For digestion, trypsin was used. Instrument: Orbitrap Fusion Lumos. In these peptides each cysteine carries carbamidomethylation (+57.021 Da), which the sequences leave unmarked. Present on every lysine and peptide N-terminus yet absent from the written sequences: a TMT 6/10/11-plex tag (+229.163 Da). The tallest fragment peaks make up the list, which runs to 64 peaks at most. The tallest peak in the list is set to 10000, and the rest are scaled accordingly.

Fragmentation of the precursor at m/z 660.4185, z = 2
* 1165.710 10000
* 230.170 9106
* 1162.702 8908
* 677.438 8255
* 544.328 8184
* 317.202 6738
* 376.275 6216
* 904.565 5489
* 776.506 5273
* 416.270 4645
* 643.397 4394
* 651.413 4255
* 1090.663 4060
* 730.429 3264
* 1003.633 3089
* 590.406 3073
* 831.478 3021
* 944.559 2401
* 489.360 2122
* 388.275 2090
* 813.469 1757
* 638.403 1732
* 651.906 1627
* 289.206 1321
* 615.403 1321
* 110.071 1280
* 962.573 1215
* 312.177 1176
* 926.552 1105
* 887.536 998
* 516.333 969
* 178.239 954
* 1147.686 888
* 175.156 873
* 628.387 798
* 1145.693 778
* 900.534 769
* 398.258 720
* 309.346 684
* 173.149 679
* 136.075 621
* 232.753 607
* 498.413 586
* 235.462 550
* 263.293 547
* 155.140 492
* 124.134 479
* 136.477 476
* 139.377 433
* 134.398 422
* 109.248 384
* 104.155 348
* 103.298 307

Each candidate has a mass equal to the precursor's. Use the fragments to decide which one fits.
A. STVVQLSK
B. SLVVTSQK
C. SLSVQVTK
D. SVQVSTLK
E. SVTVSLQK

D fits best.

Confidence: very high, 99%
Interpreted peaks:
230.170 → tag ion
677.438 → y4
544.328 → b3
317.202 → b1
376.275 → y1
904.565 → y6
776.506 → y5
416.270 → b2
643.397 → b4
651.413 → prec-H2O²⁺
730.429 → b5
1003.633 → y7
590.406 → y3
831.478 → b6
944.559 → b7
489.360 → y2
388.275 → a2
813.469 → b6-H2O
651.906 → prec-NH3²⁺
289.206 → a1
615.403 → a4
926.552 → b7-H2O
887.536 → y6-NH3
516.333 → a3
398.258 → b2-H2O